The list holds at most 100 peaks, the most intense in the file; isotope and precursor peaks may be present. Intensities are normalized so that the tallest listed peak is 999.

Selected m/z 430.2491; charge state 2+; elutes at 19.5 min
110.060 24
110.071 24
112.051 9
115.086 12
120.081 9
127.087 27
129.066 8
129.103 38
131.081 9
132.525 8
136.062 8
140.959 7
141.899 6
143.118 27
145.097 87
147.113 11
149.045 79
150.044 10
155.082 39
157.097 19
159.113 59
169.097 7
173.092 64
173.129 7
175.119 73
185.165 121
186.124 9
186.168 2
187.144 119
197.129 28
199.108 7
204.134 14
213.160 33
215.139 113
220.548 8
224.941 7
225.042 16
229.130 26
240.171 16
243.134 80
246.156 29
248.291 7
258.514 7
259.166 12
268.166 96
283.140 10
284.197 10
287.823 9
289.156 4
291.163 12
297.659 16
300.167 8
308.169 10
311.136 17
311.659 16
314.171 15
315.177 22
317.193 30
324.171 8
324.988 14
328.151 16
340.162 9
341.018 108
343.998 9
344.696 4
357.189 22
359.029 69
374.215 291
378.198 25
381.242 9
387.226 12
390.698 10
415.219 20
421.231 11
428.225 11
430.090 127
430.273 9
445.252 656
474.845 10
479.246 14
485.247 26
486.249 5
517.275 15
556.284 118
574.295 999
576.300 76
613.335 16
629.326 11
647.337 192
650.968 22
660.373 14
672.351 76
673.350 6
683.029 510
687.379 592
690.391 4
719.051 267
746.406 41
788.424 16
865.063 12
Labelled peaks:
m/z 147.113: y1
m/z 204.134: y2
m/z 291.163: y3
m/z 378.198: y4
m/z 479.246: y5
m/z 576.300: y6
m/z 647.337: y7
m/z 324.171: y7^2
m/z 746.406: y8
m/z 213.160: b2
m/z 284.197: b3
m/z 129.103: y1-18
m/z 186.124: y2-18
m/z 629.326: y7-18
m/z 185.165: a2
m/z 186.168: a2+i
Leading candidate: IVAPTSSGK
Probability correct: 90%
Calculated monoisotopic mass: 858.4811 Da
Mass error: +3.0 ppm
Share of listed intensity explained: 10%
Cleavages seen: 8 of 8
Order not fixed by the main ion series: none

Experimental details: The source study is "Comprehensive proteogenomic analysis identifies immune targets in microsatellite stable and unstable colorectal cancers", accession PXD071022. The origin of the sample is Homo sapiens. Conditions of this sample: material: primary tumor tissue (colon); clinical group: gastrointestinal stromal tumor; extract: HLA class I peptides (W6/32 immunoprecipitation). Digestion enzyme: none used. Mass spectrometer: Orbitrap Ascend.